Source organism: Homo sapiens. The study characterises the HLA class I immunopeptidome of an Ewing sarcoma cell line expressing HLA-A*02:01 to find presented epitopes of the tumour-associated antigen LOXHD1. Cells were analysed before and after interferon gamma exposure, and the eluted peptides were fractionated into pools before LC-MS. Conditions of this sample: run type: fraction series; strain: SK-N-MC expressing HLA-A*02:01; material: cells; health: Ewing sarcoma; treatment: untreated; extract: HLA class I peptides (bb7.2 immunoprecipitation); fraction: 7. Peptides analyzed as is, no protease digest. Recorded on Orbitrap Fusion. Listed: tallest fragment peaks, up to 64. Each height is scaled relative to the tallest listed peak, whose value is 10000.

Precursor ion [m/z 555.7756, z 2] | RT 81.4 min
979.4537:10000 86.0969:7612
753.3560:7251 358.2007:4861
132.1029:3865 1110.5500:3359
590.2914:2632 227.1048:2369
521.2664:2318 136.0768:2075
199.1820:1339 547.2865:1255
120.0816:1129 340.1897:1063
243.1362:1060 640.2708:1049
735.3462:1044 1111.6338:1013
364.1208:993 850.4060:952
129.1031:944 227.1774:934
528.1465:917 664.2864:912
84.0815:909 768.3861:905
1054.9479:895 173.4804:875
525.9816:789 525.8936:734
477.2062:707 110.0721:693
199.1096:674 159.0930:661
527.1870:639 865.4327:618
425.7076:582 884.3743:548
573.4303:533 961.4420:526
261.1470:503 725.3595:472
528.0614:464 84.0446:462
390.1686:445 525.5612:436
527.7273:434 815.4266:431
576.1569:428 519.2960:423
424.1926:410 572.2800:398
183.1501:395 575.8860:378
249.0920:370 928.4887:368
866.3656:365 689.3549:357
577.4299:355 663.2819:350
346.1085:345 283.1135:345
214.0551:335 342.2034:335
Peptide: ILDTM(ox)YPEL
Assignment confidence: 99%
Mods: oxidation on M5
Theoretical neutral mass: 1109.5315 Da
Precursor mass error: +4.7 ppm
Explained intensity: 74%
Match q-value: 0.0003
Protein's organism: Homo sapiens
Observed mass: 1109.537 Da
Assignments: 979.45 = b8 | 86.10 = imm L/I | 753.36 = b6 | 358.20 = y3 | 132.10 = y1 | 1110.55 = precursor | 590.29 = b5 | 227.10 = internal PE | 521.27 = y4 | 136.08 = imm Y | 199.18 = a2 | 340.19 = y3-H2O | 243.14 = y2-H2O | 735.35 = b6-H2O | 364.12 = internal DTM(ox) | 850.41 = b7 | 227.18 = b2 | 477.21 = internal LDTM(ox) | 199.11 = internal PE-CO | 527.19 = internal DTM(ox)Y | 884.37 = y7 | 961.44 = b8-H2O | 261.15 = y2 | 725.36 = a6 | 84.04 = imm E-H2O | 390.17 = internal YPE | 572.28 = b5-H2O | 249.09 = internal TM(ox) | 866.37 = y7-H2O | 689.35 = b6-CH4SO | 346.11 = internal DTM(ox)-H2O | 342.20 = b3